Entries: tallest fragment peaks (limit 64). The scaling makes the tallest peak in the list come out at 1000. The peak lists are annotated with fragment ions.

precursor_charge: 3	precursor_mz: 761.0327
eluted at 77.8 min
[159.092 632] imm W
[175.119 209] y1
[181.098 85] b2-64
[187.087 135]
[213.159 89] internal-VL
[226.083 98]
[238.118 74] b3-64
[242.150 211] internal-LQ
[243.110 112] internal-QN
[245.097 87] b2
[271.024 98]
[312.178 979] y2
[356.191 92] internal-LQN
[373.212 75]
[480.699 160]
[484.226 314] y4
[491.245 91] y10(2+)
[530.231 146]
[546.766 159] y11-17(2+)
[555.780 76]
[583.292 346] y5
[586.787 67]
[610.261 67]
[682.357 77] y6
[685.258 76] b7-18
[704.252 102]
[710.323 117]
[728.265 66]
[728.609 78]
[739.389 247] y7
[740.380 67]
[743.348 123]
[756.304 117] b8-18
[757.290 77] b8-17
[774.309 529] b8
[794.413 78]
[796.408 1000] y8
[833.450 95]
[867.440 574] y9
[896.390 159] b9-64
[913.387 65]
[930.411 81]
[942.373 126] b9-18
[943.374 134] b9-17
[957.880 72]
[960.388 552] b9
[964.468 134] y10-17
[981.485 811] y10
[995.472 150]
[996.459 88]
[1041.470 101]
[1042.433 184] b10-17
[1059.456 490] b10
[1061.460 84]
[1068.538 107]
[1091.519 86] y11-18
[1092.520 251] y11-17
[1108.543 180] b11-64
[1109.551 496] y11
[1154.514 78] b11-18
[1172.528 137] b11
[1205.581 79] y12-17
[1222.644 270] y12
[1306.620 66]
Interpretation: M(ox)PGTENGAWVLQNAGGVVGDHR
Confidence: 95%
Formula: C96H149N31O32S | Monoisotopic mass: 2280.0706 Da | Error: +2.5 ppm | Matched intensity: 81% | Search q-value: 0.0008 | From protein: Uncharacterized protein (RvY_08070-1, A0A1D1V9B0) | Residues: 52-73 | Organism: Ramazzottius varieornatus | Cleavage: one end was not made by the enzyme

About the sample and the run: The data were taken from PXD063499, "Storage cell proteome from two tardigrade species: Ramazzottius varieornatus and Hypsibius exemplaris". Species listed for the study: Ramazzottius varieornatus and Hypsibius exemplaris. Proteins were digested with trypsin. Tandem mass spectra were obtained on Orbitrap Exploris 480 by means of HCD fragmentation.